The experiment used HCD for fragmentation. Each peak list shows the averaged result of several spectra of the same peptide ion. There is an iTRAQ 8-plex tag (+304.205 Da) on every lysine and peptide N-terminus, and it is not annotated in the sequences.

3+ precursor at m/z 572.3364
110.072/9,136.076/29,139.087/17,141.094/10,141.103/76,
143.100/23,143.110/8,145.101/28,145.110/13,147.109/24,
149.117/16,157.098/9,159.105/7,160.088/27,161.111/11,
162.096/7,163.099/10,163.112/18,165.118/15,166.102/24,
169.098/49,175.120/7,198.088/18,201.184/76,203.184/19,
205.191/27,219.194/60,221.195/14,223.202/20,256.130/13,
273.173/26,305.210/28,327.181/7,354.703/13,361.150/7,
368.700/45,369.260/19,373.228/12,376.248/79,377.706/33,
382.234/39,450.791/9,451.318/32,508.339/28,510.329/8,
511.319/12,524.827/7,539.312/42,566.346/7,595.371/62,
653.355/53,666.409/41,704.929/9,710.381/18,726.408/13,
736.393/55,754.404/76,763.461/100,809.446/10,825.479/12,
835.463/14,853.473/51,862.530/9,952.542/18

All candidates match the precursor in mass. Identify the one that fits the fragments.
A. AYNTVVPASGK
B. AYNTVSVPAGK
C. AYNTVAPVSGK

A
Totals of matched b and y ions: 13 for A, 8 for B and 9 for C.

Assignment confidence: 0.99
Explained peaks: Imm-Y (136.076), internal PA-CO (141.103), internal PA (169.098), internal PAS (256.130), cleaved tag (305.210), y5-H2O²⁺ (373.228), b1 (376.248), y5²⁺ (382.234), y1 (451.318), y2 (508.339), a2 (511.319), b2 (539.312), y3 (595.371), b3 (653.355), y4 (666.409), a4 (726.408), b4-H2O (736.393), b4 (754.404), y5 (763.461), a5 (825.479), b5-H2O (835.463), b5 (853.473), y6 (862.530), b6 (952.542)